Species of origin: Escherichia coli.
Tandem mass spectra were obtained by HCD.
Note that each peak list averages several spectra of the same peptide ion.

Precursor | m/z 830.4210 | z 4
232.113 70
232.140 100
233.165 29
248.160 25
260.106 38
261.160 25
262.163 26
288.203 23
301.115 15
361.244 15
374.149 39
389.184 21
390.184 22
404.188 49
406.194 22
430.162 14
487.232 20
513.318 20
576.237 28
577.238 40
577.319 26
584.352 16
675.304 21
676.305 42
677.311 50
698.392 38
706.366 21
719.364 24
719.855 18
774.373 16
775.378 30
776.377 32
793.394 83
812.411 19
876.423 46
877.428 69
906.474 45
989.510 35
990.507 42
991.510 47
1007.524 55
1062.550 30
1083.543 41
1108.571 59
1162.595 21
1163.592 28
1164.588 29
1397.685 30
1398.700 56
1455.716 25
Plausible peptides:
#1 C[Carbamidomethyl]VNLLERPTEGSVLVDGQ[Deamidated]ELTTLSESELTK, very likely, 85%
#2 C[Carbamidomethyl]VN[Deamidated]LLERPTEGSVLVDGQELTTLSESELTK, long shot, 5%
The fragments leave the site open.
Modifications: carbamidomethylation on C1 and deamidation on Q18
Formula: C140H236N36O54S
Monoisotopic mass: 3317.6548 Da
Cleavages seen: 12 of 29
Protein match: Methionine import ATP-binding protein MetN (metN, P30750)
Position in protein: 50-79
Order not fixed by the main ion series: C1-V2, L5-V13, L14-L20, S26-E27, T29-K30
Fragment matches (first sequence):
232.113  a2
248.160  y2
260.106  b2
361.244  y3
374.149  b3
487.232  b4
577.319  y5
706.366  y6
719.364  b13-H2O 2+
719.855  b13-NH3 2+
775.378  y7-H2O
793.394  y7
906.474  y8
989.510  y9-H2O
990.507  y9-NH3
991.510  y9-NH3 isotope
1007.524  y9
1108.571  y10
1455.716  b13